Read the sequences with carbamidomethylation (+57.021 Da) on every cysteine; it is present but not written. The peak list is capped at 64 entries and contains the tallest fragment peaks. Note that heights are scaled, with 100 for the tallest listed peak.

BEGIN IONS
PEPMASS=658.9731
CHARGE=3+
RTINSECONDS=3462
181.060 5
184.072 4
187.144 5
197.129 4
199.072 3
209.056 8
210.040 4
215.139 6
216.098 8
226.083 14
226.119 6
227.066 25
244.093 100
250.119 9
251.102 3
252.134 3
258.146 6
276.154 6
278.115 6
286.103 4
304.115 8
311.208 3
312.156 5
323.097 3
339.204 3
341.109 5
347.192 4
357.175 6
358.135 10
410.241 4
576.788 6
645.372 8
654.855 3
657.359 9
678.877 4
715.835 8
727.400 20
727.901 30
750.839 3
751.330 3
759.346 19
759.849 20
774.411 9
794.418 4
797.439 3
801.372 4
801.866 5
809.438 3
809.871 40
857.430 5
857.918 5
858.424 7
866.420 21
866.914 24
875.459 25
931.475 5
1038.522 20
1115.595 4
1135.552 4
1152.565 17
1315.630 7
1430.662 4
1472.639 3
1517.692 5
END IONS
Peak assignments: y2 276.154; y5 645.372; y6 774.411; y7 875.459; y8 1038.522; y9 1152.565; y9++ 576.788; y10 1315.630; y11 1430.662; y11++ 715.835; y12 1517.692; y12++ 759.346; y13++ 809.871; y14++ 866.420; b2 244.093; b3 357.175; y2-H2O 258.146; y7-NH3 858.424; y9-NH3 1135.552; y12-NH3++ 750.839; b2-H2O 226.083; b2-NH3 227.066; a2 216.098; int(LT-CO) 187.144; int(LT-H2O) 197.129; int(LT) 215.139; int(YN-CO) 250.119; int(YN) 278.115; int(TSD-H2O) 286.103; int(TSD) 304.115; y12++ M+1 759.849; y14++ M+1 866.914
Sequence: DQLTSDYNYTENRVEK
Conf.: very high
Modified residues: none
Elemental formula: C83H127N23O33
Calculated monoisotopic mass: 1973.8967 Da
Precursor error: +0.4 ppm
Bonds covered: 11 of 15
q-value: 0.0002
Protein: DJ-1/PfpI domain-containing protein (RvY_06597-1, A0A1D1V8Q6)
Measured neutral mass: 1973.897 Da
Order taken from the database: D1-Q2, N12-V14, E15-K16

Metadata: Species in the dataset: Ramazzottius varieornatus and Hypsibius exemplaris. The sample: material: storage cells; treatment: starved 48 h. The digestion used trypsin. MS/MS on Orbitrap Exploris 480, fragmentation by HCD.